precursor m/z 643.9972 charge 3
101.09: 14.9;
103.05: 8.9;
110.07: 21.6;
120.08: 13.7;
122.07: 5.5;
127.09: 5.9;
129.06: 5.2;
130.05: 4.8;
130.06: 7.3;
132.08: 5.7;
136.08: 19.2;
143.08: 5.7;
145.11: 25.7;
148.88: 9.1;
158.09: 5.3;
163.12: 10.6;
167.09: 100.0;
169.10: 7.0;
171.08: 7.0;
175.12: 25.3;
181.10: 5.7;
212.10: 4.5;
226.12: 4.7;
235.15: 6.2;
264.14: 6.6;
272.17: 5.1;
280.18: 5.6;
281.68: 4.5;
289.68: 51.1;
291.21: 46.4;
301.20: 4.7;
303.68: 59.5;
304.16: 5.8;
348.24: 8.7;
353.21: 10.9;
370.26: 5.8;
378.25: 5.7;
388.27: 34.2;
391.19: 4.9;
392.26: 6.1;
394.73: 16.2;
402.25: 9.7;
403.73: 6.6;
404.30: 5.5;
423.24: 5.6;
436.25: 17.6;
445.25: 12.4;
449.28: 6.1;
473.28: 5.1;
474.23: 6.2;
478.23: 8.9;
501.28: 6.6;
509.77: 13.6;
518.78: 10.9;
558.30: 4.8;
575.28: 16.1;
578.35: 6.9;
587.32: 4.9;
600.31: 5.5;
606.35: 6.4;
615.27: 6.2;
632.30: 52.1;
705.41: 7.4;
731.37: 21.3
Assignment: (itraq4)-LGPH(cam)VTTEYVGPSSER [medium]
Ion assignments: 175.12 (y1) | 304.16 (y2) | 391.19 (y3) | 478.23 (y4) | 575.28 (y5) | 632.30 (y6) | 731.37 (y7) | 606.35 (b4) | 303.68 (b4++) | 705.41 (b5) | 353.21 (b5++) | 403.73 (b6++) | 518.78 (b8++) | 600.31 (b9++) | 158.09 (y1-NH3) | 615.27 (y6-NH3) | 394.73 (b6-H2O++) | 445.25 (b7-H2O++) | 509.77 (b8-H2O++) | 578.35 (a4) | 110.07 (immonium H) | 136.08 (immonium Y) | 145.11 (tag ion)

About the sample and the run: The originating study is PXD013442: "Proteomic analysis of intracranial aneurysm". In terms of species, the sample is from Homo sapiens. The sample: material: brain vessel tissue; groups in itraq mix: control and three intracranial aneurysm subgroups (pooled). Digest: trypsin. These are HCD spectra acquired on LTQ Orbitrap.